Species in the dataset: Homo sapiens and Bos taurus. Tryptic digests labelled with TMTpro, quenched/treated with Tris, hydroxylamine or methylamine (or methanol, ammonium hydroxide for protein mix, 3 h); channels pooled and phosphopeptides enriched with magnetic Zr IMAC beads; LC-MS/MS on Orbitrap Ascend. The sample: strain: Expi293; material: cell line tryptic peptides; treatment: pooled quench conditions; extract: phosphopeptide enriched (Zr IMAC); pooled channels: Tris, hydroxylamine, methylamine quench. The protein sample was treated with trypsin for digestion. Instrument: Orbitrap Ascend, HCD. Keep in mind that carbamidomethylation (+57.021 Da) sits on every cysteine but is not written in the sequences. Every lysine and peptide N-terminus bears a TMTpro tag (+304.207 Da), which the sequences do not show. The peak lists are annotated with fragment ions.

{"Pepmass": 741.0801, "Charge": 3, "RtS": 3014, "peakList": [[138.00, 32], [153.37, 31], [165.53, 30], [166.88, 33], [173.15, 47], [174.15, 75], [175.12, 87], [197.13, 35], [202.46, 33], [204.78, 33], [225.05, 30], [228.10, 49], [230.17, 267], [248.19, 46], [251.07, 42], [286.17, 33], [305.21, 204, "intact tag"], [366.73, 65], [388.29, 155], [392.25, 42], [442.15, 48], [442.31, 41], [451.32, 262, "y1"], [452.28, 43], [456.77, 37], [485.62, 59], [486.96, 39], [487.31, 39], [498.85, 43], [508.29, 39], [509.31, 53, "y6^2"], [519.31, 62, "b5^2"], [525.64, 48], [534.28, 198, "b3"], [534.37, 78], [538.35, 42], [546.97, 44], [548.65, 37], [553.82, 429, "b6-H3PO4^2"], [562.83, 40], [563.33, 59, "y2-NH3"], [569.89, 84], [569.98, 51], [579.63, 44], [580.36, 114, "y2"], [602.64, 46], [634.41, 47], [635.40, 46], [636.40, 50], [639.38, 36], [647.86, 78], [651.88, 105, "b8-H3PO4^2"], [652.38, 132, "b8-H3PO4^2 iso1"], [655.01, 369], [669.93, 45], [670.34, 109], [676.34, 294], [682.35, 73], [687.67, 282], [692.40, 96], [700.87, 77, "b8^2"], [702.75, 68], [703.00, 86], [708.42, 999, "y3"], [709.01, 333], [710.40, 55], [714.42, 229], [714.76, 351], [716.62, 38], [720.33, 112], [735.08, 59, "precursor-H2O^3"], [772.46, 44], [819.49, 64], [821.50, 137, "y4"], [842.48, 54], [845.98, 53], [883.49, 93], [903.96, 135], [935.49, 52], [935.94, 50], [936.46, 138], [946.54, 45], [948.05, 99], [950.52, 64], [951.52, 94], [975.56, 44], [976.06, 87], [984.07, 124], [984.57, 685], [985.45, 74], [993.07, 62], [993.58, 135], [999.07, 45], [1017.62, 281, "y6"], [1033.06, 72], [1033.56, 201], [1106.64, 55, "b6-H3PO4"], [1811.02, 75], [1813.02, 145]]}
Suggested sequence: GGDAKS[Phospho]PVLQEK - 0.99
PTMs: phosphorylation on S6 | Formula: C76[13C]21H165N18[15N]6O31P | Mass error: -6.8 ppm | Share of listed intensity explained: 30% | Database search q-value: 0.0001 | Protein's organism: Homo sapiens | Measured neutral mass: 2220.218 Da | Order not shown by the fragments: G1-D3, A4-K5, P7-V8